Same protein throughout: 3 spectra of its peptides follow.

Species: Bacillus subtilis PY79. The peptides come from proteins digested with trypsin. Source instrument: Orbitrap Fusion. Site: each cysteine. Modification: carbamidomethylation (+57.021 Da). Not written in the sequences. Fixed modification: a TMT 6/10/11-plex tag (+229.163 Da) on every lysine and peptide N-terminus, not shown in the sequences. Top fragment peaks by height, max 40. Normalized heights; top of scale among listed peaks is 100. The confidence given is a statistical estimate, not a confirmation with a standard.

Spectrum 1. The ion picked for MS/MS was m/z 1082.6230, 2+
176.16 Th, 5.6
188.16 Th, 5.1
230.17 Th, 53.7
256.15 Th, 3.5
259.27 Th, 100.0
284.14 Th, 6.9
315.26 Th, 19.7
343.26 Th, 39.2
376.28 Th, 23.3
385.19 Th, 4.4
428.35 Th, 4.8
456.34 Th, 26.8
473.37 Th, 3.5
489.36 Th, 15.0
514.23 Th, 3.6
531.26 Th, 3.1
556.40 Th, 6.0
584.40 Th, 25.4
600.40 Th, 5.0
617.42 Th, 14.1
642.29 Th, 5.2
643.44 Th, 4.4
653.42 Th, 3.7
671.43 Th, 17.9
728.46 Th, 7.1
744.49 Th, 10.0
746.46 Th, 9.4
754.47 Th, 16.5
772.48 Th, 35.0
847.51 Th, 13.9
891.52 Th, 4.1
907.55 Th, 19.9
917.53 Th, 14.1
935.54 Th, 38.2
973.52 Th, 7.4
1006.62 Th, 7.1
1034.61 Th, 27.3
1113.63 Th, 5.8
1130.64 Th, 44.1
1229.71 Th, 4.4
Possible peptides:
1. LLQSTYVPWTEQLK (99%)
Fragment annotation:
| m/z | ion |
|---|---|
| 376.28 | y1 |
| 489.36 | y2 |
| 617.42 | y3 |
| 746.46 | y4 |
| 847.51 | y5 |
| 1130.64 | y7 |
| 1229.71 | y8 |
| 343.26 | b1 |
| 456.34 | b2 |
| 584.40 | b3 |
| 671.43 | b4 |
| 772.48 | b5 |
| 935.54 | b6 |
| 1034.61 | b7 |
| 600.40 | y3-NH3 |
| 728.46 | y4-H2O |
| 653.42 | b4-H2O |
| 754.47 | b5-H2O |
| 917.53 | b6-H2O |
| 315.26 | a1 |
| 428.35 | a2 |
| 556.40 | a3 |
| 643.44 | a4 |
| 744.49 | a5 |
| 907.55 | a6 |
| 1006.62 | a7 |
| 256.15 | int(PW-CO) |
| 284.14 | int(PW) |
| 385.19 | int(PWT) |
| 514.23 | int(PWTE) |
| 642.29 | int(PWTEQ) |
| 230.17 | whole tag |

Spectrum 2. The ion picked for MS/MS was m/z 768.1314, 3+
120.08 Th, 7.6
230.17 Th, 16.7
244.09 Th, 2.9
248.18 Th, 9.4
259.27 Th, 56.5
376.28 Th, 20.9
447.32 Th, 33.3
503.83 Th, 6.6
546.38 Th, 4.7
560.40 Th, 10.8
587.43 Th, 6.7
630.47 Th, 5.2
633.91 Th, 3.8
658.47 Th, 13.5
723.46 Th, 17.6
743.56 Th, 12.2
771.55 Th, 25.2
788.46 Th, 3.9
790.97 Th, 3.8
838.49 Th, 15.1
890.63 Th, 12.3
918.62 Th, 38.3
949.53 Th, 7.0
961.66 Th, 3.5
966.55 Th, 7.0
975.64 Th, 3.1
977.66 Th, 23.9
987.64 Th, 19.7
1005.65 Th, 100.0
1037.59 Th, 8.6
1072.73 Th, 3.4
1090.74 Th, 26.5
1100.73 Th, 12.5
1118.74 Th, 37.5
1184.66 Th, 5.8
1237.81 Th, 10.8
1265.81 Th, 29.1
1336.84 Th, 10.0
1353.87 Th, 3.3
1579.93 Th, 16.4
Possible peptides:
1. KALFSIFAQDYLAK (99%)
Fragment annotation:
| m/z | ion |
|---|---|
| 376.28 | y1 |
| 447.32 | y2 |
| 560.40 | y3 |
| 723.46 | y4 |
| 838.49 | y5 |
| 966.55 | y6 |
| 1037.59 | y7 |
| 1184.66 | y8 |
| 587.43 | b1 |
| 658.47 | b2 |
| 771.55 | b3 |
| 918.62 | b4 |
| 1005.65 | b5 |
| 1118.74 | b6 |
| 1265.81 | b7 |
| 1336.84 | b8 |
| 1579.93 | b10 |
| 949.53 | y6-NH3 |
| 987.64 | b5-H2O |
| 1100.73 | b6-H2O |
| 630.47 | a2 |
| 743.56 | a3 |
| 890.63 | a4 |
| 977.66 | a5 |
| 1090.74 | a6 |
| 1237.81 | a7 |
| 244.09 | int(QD) |
| 120.08 | F immonium |
| 230.17 | whole tag |

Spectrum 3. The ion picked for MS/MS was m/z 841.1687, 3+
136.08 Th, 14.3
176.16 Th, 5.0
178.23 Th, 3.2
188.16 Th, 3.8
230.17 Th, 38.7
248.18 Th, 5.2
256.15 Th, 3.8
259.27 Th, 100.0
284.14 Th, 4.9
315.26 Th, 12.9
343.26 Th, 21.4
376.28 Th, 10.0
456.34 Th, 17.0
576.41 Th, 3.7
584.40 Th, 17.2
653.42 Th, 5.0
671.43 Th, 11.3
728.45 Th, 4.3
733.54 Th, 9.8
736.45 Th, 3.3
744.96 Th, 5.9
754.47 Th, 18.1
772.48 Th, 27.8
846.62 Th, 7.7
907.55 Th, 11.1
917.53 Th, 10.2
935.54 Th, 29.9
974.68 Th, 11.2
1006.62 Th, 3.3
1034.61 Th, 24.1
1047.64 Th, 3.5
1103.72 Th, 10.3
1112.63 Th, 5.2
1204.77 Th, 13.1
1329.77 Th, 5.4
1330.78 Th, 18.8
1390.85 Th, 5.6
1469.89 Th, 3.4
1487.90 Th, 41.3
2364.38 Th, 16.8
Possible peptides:
1. LLQSTYVPWTEQLKK (99%)
Fragment annotation:
| m/z | ion |
|---|---|
| 376.28 | y1 |
| 733.54 | y2 |
| 846.62 | y3 |
| 974.68 | y4 |
| 1103.72 | y5 |
| 1204.77 | y6 |
| 1390.85 | y7 |
| 1487.90 | y8 |
| 343.26 | b1 |
| 456.34 | b2 |
| 584.40 | b3 |
| 671.43 | b4 |
| 772.48 | b5 |
| 935.54 | b6 |
| 1034.61 | b7 |
| 1469.89 | y8-H2O |
| 653.42 | b4-H2O |
| 754.47 | b5-H2O |
| 917.53 | b6-H2O |
| 315.26 | a1 |
| 907.55 | a6 |
| 1006.62 | a7 |
| 256.15 | int(PW-CO) |
| 284.14 | int(PW) |
| 728.45 | int(EQLK) |
| 136.08 | Y immonium |
| 230.17 | whole tag |

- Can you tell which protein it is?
  Spore coat protein I (cotI, O34656).

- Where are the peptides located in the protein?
  KALFSIFAQDYLAK (80-93), LLQSTYVPWTEQLK (217-230), LLQSTYVPWTEQLKK (217-231).

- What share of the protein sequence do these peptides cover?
  covered=29; length=357 residues; coverage=8%